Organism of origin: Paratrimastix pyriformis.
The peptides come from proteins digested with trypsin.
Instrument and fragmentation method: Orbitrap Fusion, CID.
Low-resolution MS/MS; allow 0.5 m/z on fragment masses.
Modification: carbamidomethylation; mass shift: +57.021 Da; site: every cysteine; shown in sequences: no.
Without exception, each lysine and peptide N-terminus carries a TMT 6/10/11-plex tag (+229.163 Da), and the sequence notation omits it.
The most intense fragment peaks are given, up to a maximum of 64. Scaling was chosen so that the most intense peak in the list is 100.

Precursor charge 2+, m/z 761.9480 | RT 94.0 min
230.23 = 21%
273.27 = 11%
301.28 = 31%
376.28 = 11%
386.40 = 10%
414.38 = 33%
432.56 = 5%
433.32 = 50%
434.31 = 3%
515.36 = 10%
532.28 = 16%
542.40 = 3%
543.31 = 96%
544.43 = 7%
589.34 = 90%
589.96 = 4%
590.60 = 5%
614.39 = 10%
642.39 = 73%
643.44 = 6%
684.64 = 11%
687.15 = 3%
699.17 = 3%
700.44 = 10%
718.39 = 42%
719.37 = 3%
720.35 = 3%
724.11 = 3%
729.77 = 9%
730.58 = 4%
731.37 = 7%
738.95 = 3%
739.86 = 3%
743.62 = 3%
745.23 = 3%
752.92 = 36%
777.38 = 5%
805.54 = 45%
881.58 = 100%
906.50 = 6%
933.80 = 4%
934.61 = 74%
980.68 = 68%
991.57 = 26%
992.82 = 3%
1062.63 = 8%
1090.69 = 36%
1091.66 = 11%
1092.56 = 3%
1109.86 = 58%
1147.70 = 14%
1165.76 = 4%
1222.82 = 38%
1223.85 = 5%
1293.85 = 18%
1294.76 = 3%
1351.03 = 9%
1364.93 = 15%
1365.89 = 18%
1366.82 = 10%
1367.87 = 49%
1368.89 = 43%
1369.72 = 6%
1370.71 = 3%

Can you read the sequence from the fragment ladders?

The neutral mass is 1521.881 Da for the 2+ precursor at m/z 761.9480.

y ladder, read from the C-terminal end, beginning with water plus a proton (19.018):
y1 376.28: +357.26 = K(+229.16)
y2 433.32: +57.04 = G
y3 532.28: +98.96 = V
y4 589.34: +57.06 = G
y5 718.39: +129.05 = E
y6 881.58: +163.19 = Y
y7 980.68: +99.10 = V
y8 1109.86: +129.18 = E
y9 1222.82: +112.96 = L/I
Mass difference, last y ion to MH+: 300.07 = A with the terminal +229.16

b-ion ladder, read starting at the N-terminus, from a single proton (1.007):
b1 301.28: +300.27 = A with the terminal +229.16
b2 414.38: +113.10 = L/I
b3 543.31: +128.93 = E
b4 642.39: +99.08 = V
b5 805.54: +163.15 = Y
b6 934.61: +129.07 = E
b7 991.57: +56.96 = G
b8 1090.69: +99.12 = V
b9 1147.70: +57.01 = G
The whole peptide (MH+ - H2O) lies 357.18 above the last b ion, matching K(+229.16)

Spectrum assigned to AIEVYEGVGK (calc. 1521.881 Da). The steps do not tell L from I, so the letters chosen there are not shown by the ladders.

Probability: 0.99
Matched peaks:
y6: 881.58
b3: 543.31
y4: 589.34
b6: 934.61
b4: 642.39
y7: 980.68
y8: 1109.86
y2: 433.32
b5: 805.54
y5: 718.39
y9: 1222.82
b8: 1090.69
parent-H2O^2: 752.92
b2: 414.38
b1: 301.28
b7: 991.57
y3: 532.28
b9: 1147.70
a1: 273.27
y1: 376.28
y5-H2O: 700.44
a2: 386.40
a3 or y3-NH3: 515.36
a4: 614.39
a8: 1062.63
b3 iso1: 544.43
a6: 906.50
b4 iso1: 643.44
y9 iso1: 1223.85
y5 iso1: 719.37
y2 iso1: 434.31